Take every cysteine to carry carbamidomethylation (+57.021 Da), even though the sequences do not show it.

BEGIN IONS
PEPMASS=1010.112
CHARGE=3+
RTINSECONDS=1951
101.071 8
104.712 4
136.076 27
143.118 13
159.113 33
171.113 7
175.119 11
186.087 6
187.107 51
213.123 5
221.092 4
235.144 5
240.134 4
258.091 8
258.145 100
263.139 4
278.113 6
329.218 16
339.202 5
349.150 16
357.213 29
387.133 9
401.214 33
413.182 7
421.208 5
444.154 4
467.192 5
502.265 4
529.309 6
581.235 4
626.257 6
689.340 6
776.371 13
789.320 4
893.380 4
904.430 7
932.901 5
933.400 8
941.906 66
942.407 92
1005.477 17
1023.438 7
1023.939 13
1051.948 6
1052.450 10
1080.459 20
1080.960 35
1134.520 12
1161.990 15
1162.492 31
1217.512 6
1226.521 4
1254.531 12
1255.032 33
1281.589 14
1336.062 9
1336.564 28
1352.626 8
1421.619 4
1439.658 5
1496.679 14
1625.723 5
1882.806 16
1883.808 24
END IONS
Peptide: SVAVYGQYGGYPCEGSAFETQSCKPER as its M+1 isotope
Confidence: leaning
Runners-up: SVAVYGQ[+0.9840]YGGYPCEGSAFETQSCKPER - doubtful
The 1 Da shift has two readings: isotope or deamidation.
Fragment matches (first sequence):
ion	m/z
imm. Q	101.07
imm. Y	136.08
VA-CO internal	143.12
a2	159.11
VA internal	171.11
y1	175.12
GQ internal	186.09
b2	187.11
YG internal	221.09
VY-CO internal	235.14
b3-H2O	240.13
PC internal	258.09
b3	258.15
VY internal	263.14
YGG internal	278.11
a4	329.22
b4-H2O	339.20
YGQ internal	349.15
b4	357.21
PCE internal	387.13
y3	401.21
PCEG internal	444.15
b5-H2O	502.27
y4	529.31
y5	689.34
y6	776.37
y15²⁺	893.38
y7	904.43
y16-H2O²⁺	932.90
y16-NH3²⁺	933.40
y16²⁺	941.91
y16²⁺ 13C	942.41
y8	1005.48
y17²⁺	1023.44
y17²⁺ 13C	1023.94
y18²⁺	1051.95
y18²⁺ 13C	1052.45
y19²⁺	1080.46
y19²⁺ 13C	1080.96
y9	1134.52
y20²⁺	1161.99
y20²⁺ 13C	1162.49
y21-NH3²⁺	1217.51
y22²⁺	1254.53
y22²⁺ 13C	1255.03
y10	1281.59
y23²⁺	1336.06
y23²⁺ 13C	1336.56
y11	1352.63
y12	1439.66
y13	1496.68
y14	1625.72
y16	1882.81
y16 13C	1883.81

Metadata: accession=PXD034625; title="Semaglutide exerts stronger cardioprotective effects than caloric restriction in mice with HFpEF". Source organism: Mus musculus. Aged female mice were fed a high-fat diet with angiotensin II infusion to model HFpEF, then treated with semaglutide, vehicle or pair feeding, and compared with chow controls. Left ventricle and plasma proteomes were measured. Recorded for this sample: material: blood plasma. Protease used: trypsin. Fragmentation: HCD.